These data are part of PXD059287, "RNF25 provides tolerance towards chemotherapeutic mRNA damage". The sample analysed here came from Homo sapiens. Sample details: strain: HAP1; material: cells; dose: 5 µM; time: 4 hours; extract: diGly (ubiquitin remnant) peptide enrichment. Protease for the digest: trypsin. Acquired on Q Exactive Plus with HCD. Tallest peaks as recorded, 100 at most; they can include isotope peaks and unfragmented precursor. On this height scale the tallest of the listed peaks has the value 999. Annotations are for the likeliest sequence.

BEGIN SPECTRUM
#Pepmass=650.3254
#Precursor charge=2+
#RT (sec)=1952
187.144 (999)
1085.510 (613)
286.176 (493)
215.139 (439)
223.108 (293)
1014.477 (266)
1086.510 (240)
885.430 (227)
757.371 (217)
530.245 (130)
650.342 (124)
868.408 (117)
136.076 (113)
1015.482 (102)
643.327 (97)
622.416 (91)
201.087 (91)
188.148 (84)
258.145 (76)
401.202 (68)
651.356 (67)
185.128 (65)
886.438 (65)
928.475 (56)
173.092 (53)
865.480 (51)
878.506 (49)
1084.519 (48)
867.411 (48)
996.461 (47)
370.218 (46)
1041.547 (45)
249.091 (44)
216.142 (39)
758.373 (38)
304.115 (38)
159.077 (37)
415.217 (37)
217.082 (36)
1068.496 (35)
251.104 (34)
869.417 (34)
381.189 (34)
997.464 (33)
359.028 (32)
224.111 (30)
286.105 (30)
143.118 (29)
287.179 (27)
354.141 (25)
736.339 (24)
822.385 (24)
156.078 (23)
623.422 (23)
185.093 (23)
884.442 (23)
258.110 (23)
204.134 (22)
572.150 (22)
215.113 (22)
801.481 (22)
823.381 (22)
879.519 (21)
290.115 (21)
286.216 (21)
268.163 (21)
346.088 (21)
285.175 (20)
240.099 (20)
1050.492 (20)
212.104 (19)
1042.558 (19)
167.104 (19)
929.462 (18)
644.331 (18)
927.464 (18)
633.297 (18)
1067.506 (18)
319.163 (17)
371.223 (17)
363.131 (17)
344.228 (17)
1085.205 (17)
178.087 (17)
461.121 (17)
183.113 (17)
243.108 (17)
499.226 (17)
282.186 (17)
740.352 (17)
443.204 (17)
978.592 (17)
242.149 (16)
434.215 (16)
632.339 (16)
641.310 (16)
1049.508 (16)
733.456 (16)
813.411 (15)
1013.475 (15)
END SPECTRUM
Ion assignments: 187.144 -> a2, 1085.510 -> y9, 286.176 -> b3, 215.139 -> b2, 1014.477 -> b9, 1086.510 -> y9 13C, 885.430 -> y7, 757.371 -> y6, 530.245 -> y4, 868.408 -> y7-NH3, 1015.482 -> b9 13C, 643.327 -> y5, 201.087 -> int(AE), 188.148 -> a2 13C, 401.202 -> y3, 185.128 -> y1, 886.438 -> y7 13C, 173.092 -> int(AE-CO), 867.411 -> y7-H2O, 996.461 -> b9-H2O, 216.142 -> b2 13C, 758.373 -> y6 13C, 415.217 -> b4, 217.082 -> int(DT), 869.417 -> y7-NH3 13C, 997.464 -> b9-H2O 13C, 287.179 -> b3 13C, 258.110 -> int(EQ), 215.113 -> int(QN-CO), 268.163 -> b3-H2O, 240.099 -> int(EQ-H2O), 644.331 -> y5 13C, 1067.506 -> y9-H2O, 243.108 -> int(QN), 499.226 -> y8-NH3(2+), 740.352 -> y6-NH3, 434.215 -> y7-H2O(2+)
Call: TLAEQNLEDTR[+10.0083] [99%]
Error: +1.6 ppm; Intensity explained: 69%; Backbone bonds with an ion: 9 of 10; Protein match: Golgin subfamily A member 1 (GOLGA1, Q92805); Position in protein: 325-335; Precursor neutral mass: 1298.636 Da; Stretches of unproven order: T1-L2